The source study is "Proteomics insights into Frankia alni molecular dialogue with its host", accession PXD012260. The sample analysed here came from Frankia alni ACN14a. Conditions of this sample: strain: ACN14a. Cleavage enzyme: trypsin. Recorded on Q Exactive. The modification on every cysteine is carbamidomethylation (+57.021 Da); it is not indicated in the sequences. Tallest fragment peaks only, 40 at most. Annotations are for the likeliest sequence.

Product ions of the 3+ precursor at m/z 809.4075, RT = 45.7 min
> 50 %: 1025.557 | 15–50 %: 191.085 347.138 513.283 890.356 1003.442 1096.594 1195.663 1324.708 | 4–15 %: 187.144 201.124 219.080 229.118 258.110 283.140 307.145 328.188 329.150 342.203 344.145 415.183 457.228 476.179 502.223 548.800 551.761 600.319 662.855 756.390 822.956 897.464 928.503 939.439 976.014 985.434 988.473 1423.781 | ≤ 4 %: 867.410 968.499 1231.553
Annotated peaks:
1025.557 → y9
1096.594 → y10
1324.708 → y12
513.283 → y9(2+)
191.085 → a2
1195.663 → y11
890.356 → b8
347.138 → b3
1003.442 → b9
229.118 → int(DL)
219.080 → b2
600.319 → y5
548.800 → y10(2+)
1423.781 → y13
476.179 → b4
283.140 → b3-64
457.228 → int(DLDL)
201.124 → int(DL-28)
928.503 → y8
344.145 → int(DLD)
307.145 → y2
258.110 → int(QE)
342.203 → int(LDL)
328.188 → int(DLV)
415.183 → int(ADLD)
939.439 → b9-64
976.014 → y18(2+)
662.855 → y12(2+)
985.434 → b9-18
1231.553 → b11
Proposed peptides:
  M[Oxidation]AQEADLDLVEVAPTARPPVCK (prob. 99%)
Elemental formula: C103H172N28O35S2; Calculated mass: 2425.1981 Da; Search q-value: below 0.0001; Protein's organism: Frankia alni; Observed mass: 2425.201 Da